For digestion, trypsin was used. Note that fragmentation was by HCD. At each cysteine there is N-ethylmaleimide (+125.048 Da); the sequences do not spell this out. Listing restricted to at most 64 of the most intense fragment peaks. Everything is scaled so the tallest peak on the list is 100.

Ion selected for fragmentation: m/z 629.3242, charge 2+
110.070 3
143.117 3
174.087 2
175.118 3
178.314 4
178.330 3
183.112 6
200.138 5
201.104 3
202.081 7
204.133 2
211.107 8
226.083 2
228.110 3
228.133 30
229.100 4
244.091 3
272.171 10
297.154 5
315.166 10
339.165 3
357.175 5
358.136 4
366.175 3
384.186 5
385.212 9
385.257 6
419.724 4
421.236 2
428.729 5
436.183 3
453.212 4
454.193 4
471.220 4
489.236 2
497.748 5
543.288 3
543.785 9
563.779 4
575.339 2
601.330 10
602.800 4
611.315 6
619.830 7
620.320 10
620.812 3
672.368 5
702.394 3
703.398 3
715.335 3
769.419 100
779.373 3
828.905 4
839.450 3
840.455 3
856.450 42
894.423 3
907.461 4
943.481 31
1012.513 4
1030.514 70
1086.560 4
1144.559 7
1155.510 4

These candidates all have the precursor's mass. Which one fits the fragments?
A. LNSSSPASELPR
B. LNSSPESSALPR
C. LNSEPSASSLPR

A = LNSSSPASELPR. b and y ions that find a matching peak: 14 for A, 11 for B and 8 for C.

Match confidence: 99%
Peak identities:
int(NS-CO): 174.087
y1: 175.118
a2: 200.138
int(NS): 202.081
b2-NH3: 211.107
b2: 228.133
y2: 272.171
b3-H2O: 297.154
b3: 315.166
b4-H2O: 384.186
y7^2: 385.212
y3: 385.257
y8-H2O^2: 419.724
y8^2: 428.729
b5-H2O: 471.220
y11-H2O^2: 563.779
y5: 601.330
parent-H2O^2: 620.320
parent-NH3^2: 620.812
y6: 672.368
y7: 769.419
y8: 856.450
y9: 943.481
y10-H2O: 1012.513
y10: 1030.514
y11: 1144.559